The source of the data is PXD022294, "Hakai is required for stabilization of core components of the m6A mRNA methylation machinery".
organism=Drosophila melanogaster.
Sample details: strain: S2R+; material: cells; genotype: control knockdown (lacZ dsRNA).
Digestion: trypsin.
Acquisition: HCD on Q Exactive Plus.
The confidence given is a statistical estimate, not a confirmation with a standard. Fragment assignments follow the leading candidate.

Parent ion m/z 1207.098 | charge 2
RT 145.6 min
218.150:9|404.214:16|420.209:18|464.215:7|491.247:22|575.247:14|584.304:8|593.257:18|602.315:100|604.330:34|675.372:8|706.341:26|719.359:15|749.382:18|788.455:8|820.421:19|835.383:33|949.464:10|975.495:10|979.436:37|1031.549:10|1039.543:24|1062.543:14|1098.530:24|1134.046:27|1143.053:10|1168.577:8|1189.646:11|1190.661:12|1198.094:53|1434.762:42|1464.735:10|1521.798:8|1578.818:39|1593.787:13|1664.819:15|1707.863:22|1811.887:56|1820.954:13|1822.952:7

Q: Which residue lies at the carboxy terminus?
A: Lysine [K].

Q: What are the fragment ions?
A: 218.150 is y2 +AK | 404.214 is y4 +GE | 602.315 is y6 +PT | 749.382 is y7 +F | 820.421 is y8 +A | 949.464 is y9 +E | 1062.543 is y10 +L | 1434.762 is y13 +PFK | 1521.798 is y14 +S | 1578.818 is y15 +G | 1707.863 is y16 +E | 1820.954 is y17 +I | 975.495 is y18++ +E | 1039.543 is y19++ +K | 464.215 is b4 | 593.257 is b5 +E | 706.341 is b6 +I | 835.383 is b7 +E | 979.436 is b9 +GS | 1464.735 is b13 | 1593.787 is b14 +E | 1664.819 is b15 +A | 1811.887 is b16 +F | 1098.530 is b20++ | 1134.046 is b21++ +A | 584.304 is y6-H2O | 575.247 is b5-H2O | 1198.094 is parent-H2O++

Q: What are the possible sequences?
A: YGDKEIEGSPFKLEAFPTGEAK, 99%

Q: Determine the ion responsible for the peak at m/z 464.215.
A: What appears at m/z 464.215 is b4, namely the first 4 residues (YGDK), charge 1+.

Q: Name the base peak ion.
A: The peak at m/z 602.315 belongs to y6, i.e. the last 6 residues (PTGEAK), charge 1+.